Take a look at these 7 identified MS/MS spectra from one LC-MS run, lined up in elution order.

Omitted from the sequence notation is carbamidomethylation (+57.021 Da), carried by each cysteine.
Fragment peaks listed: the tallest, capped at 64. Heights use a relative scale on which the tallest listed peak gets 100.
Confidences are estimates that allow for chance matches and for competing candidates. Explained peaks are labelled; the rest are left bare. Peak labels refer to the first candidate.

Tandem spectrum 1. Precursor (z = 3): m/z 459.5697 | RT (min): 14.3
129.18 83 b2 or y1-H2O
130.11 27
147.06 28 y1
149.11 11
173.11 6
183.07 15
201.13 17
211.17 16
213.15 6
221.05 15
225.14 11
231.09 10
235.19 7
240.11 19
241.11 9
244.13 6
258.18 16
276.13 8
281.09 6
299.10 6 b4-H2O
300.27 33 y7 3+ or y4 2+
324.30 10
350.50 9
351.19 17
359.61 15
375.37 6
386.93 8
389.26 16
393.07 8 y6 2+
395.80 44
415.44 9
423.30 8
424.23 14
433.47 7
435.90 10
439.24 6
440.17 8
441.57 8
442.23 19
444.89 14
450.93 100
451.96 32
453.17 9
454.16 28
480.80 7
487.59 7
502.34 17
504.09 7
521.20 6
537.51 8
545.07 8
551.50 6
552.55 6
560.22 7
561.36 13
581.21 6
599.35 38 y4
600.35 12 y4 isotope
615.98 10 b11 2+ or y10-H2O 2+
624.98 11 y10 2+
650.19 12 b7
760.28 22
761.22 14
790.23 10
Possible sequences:
1) AGTSYLGKEHWK, 95%
Chemical formula: C63H93N17O18
Protein match: Pleckstrin homology domain-containing family M member 2 (PLEKHM2, Q8IWE5)

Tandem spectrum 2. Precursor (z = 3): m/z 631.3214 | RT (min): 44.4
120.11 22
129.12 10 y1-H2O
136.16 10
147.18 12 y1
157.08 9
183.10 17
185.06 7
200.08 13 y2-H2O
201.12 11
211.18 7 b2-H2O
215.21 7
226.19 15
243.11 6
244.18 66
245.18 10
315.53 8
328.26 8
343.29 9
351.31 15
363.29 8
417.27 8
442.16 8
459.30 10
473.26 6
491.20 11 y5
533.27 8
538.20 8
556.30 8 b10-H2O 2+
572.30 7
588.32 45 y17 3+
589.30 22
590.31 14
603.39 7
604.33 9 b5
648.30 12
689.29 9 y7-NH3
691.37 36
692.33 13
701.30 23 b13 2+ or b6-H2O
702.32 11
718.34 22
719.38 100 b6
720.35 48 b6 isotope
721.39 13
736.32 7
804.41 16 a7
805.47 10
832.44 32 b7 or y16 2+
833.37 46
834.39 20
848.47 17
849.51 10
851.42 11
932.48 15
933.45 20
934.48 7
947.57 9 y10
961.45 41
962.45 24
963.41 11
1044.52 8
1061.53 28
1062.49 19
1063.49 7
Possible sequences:
1) EVHHTDILPSGNTTTAAK, 90%
Chemical formula: C80H130N24O29
Protein match: Rho GTPase-activating protein SYDE2 (SYDE2, Q5VT97)

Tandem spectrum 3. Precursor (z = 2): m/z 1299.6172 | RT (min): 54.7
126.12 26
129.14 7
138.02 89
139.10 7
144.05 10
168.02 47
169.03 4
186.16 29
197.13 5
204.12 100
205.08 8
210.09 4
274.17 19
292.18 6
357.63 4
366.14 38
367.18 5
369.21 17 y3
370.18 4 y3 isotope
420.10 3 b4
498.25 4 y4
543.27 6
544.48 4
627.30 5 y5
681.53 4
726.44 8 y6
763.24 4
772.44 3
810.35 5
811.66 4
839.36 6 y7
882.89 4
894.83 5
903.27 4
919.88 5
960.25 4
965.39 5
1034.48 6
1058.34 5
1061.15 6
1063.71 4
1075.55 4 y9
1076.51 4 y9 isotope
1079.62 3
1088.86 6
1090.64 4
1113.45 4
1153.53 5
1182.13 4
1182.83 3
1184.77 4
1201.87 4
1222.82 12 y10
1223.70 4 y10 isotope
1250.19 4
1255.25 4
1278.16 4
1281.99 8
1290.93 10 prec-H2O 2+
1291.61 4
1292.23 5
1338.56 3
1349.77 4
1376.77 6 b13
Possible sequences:
1) CTASNFLGTATHDFHVIVEEPPR, 90%
Chemical formula: C114H172N32O36S
Protein match: Neural cell adhesion molecule L1-like protein (CHL1, O00533)

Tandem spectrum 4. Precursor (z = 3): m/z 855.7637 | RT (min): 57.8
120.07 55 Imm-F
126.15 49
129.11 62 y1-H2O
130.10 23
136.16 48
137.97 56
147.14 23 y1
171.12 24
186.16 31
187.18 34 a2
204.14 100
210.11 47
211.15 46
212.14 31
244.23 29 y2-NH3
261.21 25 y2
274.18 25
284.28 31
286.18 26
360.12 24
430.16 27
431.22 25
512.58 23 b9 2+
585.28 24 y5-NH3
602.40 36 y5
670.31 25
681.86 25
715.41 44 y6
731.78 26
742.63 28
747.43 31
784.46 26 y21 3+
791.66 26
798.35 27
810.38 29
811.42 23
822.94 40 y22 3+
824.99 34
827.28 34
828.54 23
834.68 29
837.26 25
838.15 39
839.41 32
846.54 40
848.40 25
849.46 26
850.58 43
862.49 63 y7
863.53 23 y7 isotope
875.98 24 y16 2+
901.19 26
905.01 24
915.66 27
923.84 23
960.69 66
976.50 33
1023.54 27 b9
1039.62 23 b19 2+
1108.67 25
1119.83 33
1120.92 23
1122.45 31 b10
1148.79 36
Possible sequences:
1) VDDEMPQHAVLSGPNLFINNLNK, 90%
Chemical formula: C112H177N31O36S
Protein match: Cell adhesion molecule 1 (CADM1, Q9BY67)

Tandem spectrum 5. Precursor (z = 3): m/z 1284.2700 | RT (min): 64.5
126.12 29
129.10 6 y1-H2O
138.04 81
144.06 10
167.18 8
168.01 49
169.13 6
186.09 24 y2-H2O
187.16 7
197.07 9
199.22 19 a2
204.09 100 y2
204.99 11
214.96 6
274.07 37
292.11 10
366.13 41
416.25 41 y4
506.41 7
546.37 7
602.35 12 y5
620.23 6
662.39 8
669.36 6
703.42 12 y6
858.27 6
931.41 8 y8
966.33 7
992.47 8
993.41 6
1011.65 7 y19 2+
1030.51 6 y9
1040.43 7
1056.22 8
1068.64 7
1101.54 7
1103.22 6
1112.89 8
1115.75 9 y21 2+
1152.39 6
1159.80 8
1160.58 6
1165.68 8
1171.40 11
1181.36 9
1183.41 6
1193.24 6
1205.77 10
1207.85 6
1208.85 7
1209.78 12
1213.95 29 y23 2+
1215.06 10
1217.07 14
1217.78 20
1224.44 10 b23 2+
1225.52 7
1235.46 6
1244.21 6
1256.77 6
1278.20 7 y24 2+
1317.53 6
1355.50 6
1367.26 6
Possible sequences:
1) IIDGGSGYLCEMEPVAHFGLGKDEASSVEVTWPDGK, 90%
Chemical formula: C169H256N42O57S2
Protein match: Cartilage acidic protein 1 (CRTAC1, Q9NQ79)

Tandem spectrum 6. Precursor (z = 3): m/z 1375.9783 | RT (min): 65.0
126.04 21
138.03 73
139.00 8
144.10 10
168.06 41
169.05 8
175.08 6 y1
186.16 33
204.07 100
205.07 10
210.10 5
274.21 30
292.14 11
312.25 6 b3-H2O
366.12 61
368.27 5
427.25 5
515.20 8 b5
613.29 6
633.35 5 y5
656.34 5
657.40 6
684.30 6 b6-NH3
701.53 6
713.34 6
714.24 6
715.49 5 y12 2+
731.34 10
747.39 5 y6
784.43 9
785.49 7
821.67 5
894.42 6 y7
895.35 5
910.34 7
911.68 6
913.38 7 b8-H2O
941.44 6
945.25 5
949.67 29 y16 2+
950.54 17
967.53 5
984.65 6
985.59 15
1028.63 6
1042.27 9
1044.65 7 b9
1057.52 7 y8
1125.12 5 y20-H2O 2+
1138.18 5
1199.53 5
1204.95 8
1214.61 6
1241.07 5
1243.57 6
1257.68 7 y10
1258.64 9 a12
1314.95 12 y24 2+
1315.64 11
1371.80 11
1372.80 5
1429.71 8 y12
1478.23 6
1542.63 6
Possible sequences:
1) VTEANWETIQGGVIGSGCGQLAPYAHGDSLYFNGCQIR, 90%
Chemical formula: C179H269N51O58S2
Protein match: Reelin (RELN, P78509)

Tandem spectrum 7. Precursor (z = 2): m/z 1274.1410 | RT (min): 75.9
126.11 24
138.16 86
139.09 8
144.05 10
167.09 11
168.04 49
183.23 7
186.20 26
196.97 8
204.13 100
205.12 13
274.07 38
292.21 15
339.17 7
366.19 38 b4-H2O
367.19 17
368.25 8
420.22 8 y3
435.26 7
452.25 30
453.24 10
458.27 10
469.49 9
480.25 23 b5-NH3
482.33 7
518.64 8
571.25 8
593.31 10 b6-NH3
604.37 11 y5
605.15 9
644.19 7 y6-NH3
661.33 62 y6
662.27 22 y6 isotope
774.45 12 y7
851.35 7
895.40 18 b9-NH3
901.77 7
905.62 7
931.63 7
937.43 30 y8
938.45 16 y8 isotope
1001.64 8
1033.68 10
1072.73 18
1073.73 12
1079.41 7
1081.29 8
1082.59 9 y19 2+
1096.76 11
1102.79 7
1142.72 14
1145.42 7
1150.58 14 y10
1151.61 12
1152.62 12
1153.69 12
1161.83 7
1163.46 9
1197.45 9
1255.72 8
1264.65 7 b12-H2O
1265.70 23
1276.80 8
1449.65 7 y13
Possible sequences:
1) QTGPILGNMWAIDNVYIGPSCLK, 90%
Chemical formula: C114H179N29O33S2
Protein match: Reelin (RELN, P78509)

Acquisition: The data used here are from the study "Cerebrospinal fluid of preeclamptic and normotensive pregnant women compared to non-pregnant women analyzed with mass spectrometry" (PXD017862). Sample origin: Homo sapiens. The study asks whether pregnancy-related proteins in cerebrospinal fluid are associated with preeclampsia. CSF collected at spinal anesthesia from preeclamptic women, normotensive pregnant women and non-pregnant women was compared by label-free proteomics. Conditions of this sample: material: cerebrospinal fluid; clinical group: preeclampsia. Protein cleavage by trypsin. The instrument used was Orbitrap Fusion Lumos. The fragment scans are low resolution (about ±0.5 m/z).